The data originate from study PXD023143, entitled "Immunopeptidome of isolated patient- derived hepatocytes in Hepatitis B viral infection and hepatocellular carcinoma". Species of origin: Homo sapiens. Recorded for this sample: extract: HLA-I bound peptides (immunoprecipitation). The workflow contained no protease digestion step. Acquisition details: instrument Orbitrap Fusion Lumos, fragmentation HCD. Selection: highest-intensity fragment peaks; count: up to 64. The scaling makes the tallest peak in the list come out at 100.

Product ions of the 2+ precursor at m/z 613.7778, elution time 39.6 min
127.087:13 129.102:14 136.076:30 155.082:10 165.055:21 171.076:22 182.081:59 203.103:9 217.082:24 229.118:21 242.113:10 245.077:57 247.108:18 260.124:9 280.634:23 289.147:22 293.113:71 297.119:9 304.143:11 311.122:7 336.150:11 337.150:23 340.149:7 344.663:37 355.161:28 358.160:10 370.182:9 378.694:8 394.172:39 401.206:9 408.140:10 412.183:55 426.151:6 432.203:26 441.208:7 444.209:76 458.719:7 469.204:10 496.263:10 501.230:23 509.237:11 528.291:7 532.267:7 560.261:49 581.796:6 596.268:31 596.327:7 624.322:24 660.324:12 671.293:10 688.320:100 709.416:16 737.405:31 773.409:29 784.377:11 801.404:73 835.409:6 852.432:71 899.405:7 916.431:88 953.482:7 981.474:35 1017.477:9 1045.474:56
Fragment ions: {"182.081": "y1 +Y", "311.122": "y2 +E", "426.151": "y3 +D", "304.143": "b2 +RM(+15.99)", "432.203": "b3 +Q", "560.261": "b4 +Q", "280.634": "b4^2", "688.320": "b5 +Q", "344.663": "b5^2", "801.404": "b6 +L", "401.206": "b6^2", "916.431": "b7 +D", "458.719": "b7^2", "1045.474": "b8 +E", "293.113": "y2-H2O", "408.140": "y3-H2O", "496.263": "b4-CH4SO", "624.322": "b5-CH4SO", "671.293": "b5-NH3", "336.150": "b5-NH3^2", "737.405": "b6-CH4SO", "784.377": "b6-NH3", "852.432": "b7-CH4SO", "899.405": "b7-NH3", "981.474": "b8-CH4SO", "532.267": "a4", "660.324": "a5", "773.409": "a6", "1017.477": "a8", "217.082": "int(DE-CO)", "229.118": "int(LD)", "245.077": "int(DE)", "340.149": "int(LDE-H2O)", "358.160": "int(LDE)", "136.076": "Imm-Y"}
Best candidate: RM(+15.99)QQQLDEY - secure
PTMs: oxidation on M2
Formula: C50H79N15O19S
Calculated monoisotopic mass: 1225.5397 Da
Backbone bonds with an ion: 7 of 8
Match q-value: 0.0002
Protein match: Prelamin-A/C (LMNA, P02545)
Residues: 351-359
Order taken from the database: R1-M2